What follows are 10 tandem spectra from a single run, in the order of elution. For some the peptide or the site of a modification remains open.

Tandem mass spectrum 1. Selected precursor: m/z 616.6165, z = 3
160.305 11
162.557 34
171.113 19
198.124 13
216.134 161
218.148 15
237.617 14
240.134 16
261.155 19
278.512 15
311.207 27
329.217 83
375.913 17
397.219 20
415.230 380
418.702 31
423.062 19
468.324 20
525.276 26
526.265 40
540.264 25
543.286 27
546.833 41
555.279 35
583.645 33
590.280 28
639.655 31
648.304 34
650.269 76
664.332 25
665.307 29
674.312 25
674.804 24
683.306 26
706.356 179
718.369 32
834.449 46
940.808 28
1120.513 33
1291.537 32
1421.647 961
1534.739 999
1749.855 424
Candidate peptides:
- SKIGS[Phospho]TDNMKYQPGGGK, probability 95%
Peaks accounted for: 171.113 -> internal IG, 198.124 -> b2-H2O, 216.134 -> b2, 261.155 -> y3, 311.207 -> b3-H2O, 329.217 -> b3, 415.230 -> y5, 526.265 -> y6-NH3, 540.264 -> y10^2+, 543.286 -> y6, 648.304 -> y12^2+, 706.356 -> y7, 834.449 -> y8, 1421.647 -> y14-H3PO4, 1534.739 -> y15-H3PO4

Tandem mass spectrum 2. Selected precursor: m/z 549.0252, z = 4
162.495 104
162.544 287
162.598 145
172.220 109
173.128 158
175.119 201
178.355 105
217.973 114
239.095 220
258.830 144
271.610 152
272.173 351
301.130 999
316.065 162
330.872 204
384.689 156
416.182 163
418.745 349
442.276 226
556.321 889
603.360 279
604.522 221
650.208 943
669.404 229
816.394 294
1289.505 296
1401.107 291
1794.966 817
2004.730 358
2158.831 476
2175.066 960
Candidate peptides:
- YHSLGNIS[Phospho]KSNDKINVAPR, probability 35%
- YHS[Phospho]LGNISKSNDKINVAPR, probability 30%
- YHSLGNISKS[Phospho]NDKINVAPR, probability 25%
Peaks accounted for (first sequence): 175.119 -> y1, 272.173 -> y2, 301.130 -> b2, 384.689 -> b7-NH3^2+, 442.276 -> y4, 556.321 -> y5, 669.404 -> y6

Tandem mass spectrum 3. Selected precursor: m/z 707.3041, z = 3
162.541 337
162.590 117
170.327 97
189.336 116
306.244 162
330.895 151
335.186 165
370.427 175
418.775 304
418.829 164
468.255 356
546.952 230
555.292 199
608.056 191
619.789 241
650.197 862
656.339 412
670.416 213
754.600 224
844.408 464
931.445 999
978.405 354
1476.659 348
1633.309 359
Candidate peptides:
- AVS[Phospho]QQTS[Phospho]VDISSTTSPHSK, probability 45%
- AVS[Phospho]QQT[Phospho]SVDISSTTSPHSK, probability 25%
- AVSQQT[Phospho]S[Phospho]VDISSTTSPHSK, probability 15%
Peaks accounted for (first sequence): 468.255 -> y4, 555.292 -> y5, 656.339 -> y6, 844.408 -> y8, 931.445 -> y9, 978.405 -> b9-H3PO4

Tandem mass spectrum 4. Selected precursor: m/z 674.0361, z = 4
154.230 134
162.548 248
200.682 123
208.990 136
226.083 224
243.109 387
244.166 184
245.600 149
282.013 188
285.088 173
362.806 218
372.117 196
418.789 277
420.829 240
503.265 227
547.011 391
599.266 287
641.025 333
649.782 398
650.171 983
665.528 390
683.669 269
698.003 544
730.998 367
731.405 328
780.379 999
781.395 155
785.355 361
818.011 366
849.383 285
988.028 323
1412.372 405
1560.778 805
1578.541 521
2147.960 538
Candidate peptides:
- NQYGS[Phospho]S[Phospho]HSLPDVQDHHIKDMPK, probability 15%
- NQYGS[Phospho]SHS[Phospho]LPDVQDHHIKDMPK, probability 15%
- NQYGSS[Phospho]HS[Phospho]LPDVQDHHIKDMPK, probability 15%
Peaks accounted for (first sequence): 226.083 -> b2-NH3, 243.109 -> b2, 244.166 -> y2, 503.265 -> y8^2+, 731.405 -> y6, 780.379 -> y13^2+

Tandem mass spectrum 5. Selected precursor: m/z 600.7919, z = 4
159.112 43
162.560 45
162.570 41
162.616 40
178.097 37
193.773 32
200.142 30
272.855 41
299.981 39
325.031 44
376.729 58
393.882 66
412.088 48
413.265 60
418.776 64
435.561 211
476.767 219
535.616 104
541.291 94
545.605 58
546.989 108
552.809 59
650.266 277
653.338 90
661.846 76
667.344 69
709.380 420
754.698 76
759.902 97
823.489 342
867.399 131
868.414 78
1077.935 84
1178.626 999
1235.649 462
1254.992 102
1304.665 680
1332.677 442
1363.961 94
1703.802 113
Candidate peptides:
- NLHQSGFTLS[Phospho]GPEEAPVRPAGR, probability 70%
- NLHQSGFT[Phospho]LSGPEEAPVRPAGR, probability 10%
- NLHQS[Phospho]GFTLSGPEEAPVRPAGR, probability 5%
Peaks accounted for (first sequence): 200.142 -> a2, 376.729 -> y7^2+, 476.767 -> y9^2+, 541.291 -> y10^2+, 709.380 -> y14-H3PO4^2+, 759.902 -> y15-H3PO4^2+, 823.489 -> y8, 1178.626 -> y11, 1235.649 -> y12, 1304.665 -> y13-H3PO4

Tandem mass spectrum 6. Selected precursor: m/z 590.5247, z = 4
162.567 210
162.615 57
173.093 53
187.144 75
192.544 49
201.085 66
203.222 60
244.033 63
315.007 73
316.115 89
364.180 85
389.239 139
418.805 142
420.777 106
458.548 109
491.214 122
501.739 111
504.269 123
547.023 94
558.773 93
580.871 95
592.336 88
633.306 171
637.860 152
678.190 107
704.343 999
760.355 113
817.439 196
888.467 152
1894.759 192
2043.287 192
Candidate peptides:
- HS[Phospho]SLGDHKSLEAEALAEDIEK, probability 40%
- HSSLGDHKS[Phospho]LEAEALAEDIEK, probability 30%
- HSS[Phospho]LGDHKSLEAEALAEDIEK, probability 20%
Peaks accounted for (first sequence): 173.093 -> internal EA-CO, 201.085 -> internal EA, 316.115 -> internal AED, 389.239 -> y3, 491.214 -> b13^3+, 504.269 -> y4, 633.306 -> y5, 704.343 -> y6, 817.439 -> y7, 888.467 -> y8

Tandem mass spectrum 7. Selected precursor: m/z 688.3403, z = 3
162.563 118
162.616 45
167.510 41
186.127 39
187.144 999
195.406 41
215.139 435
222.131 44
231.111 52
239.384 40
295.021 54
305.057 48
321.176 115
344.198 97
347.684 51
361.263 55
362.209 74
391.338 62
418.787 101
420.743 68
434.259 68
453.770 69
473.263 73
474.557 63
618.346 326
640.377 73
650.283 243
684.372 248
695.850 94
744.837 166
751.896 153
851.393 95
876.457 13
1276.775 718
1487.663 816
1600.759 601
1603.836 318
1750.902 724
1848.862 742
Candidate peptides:
- TLFTLGSGSQASKS[Phospho]PSLSSK, probability 70%
- TLFTLGSGSQAS[Phospho]KSPSLSSK, probability 15%
- TLFTLGSGS[Phospho]QASKSPSLSSK, probability 5%
Peaks accounted for (first sequence): 187.144 -> a2, 215.139 -> b2, 321.176 -> y3, 344.198 -> b3-H2O, 362.209 -> b3, 434.259 -> y4, 618.346 -> y6, 751.896 -> y16-H3PO4^2+, 851.393 -> y17^2+, 1487.663 -> y15, 1600.759 -> y16, 1603.836 -> y17-H3PO4, 1750.902 -> y18-H3PO4, 1848.862 -> y18

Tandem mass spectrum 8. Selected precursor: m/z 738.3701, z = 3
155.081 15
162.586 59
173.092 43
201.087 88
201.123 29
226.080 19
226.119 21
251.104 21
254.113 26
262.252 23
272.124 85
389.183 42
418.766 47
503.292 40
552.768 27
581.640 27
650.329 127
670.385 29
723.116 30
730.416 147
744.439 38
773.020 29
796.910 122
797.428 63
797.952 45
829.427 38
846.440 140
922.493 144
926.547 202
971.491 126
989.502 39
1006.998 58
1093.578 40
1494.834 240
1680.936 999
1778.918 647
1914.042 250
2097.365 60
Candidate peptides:
- EAAYSVTERIS[Phospho]PVNLGSLAR, probability 85%
Peaks accounted for: 173.092 -> a2, 201.087 -> b2, 201.123 -> internal VT, 251.104 -> internal YS, 254.113 -> b3-H2O, 272.124 -> b3, 503.292 -> y5, 730.416 -> y7, 796.910 -> y14^2+, 846.440 -> y15^2+, 922.493 -> y17-H3PO4^2+, 926.547 -> y9, 971.491 -> y17^2+, 1006.998 -> y18^2+, 1494.834 -> y14-H3PO4, 1680.936 -> y16-H3PO4, 1778.918 -> y16

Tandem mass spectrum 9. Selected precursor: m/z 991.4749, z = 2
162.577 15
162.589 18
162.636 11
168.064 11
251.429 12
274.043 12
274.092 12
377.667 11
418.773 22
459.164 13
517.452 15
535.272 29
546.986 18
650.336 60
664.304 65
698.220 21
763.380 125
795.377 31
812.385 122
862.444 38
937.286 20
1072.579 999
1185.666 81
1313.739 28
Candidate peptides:
- T[Phospho]QSSGQQIPLVVESC[Carbamidomethyl]IR, probability 35%
- TQSS[Phospho]GQQIPLVVESC[Carbamidomethyl]IR, probability 25%
- TQS[Phospho]SGQQIPLVVESC[Carbamidomethyl]IR, probability 25%
Peaks accounted for (first sequence): 535.272 -> y4, 664.304 -> y5, 763.380 -> y6, 812.385 -> b8-H3PO4, 862.444 -> y7, 1072.579 -> y9, 1185.666 -> y10, 1313.739 -> y11

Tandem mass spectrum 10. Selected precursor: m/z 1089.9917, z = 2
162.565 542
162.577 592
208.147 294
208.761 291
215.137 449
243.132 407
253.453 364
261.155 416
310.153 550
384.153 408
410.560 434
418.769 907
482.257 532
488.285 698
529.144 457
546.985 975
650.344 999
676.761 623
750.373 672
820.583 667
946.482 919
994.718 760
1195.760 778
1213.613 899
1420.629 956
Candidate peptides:
- EILGSVC[Carbamidomethyl]GY[Phospho]SSPVDFNINK, probability 40%
- EILGSVC[Carbamidomethyl]GYSS[Phospho]PVDFNINK, probability 35%
- EILGSVC[Carbamidomethyl]GYS[Phospho]SPVDFNINK, probability 10%
Peaks accounted for (first sequence): 215.137 -> a2, 243.132 -> b2, 261.155 -> y2, 482.257 -> b5-H2O, 488.285 -> y4, 750.373 -> y6, 946.482 -> y8, 1420.629 -> y12

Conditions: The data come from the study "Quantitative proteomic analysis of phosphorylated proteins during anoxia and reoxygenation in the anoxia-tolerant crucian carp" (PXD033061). Taxonomy: Carassius carassius. Recorded for this sample: material: brain; extract: phosphopeptides (TiO2 enrichment). The digestion used trypsin. Tandem mass spectra were obtained on Q Exactive.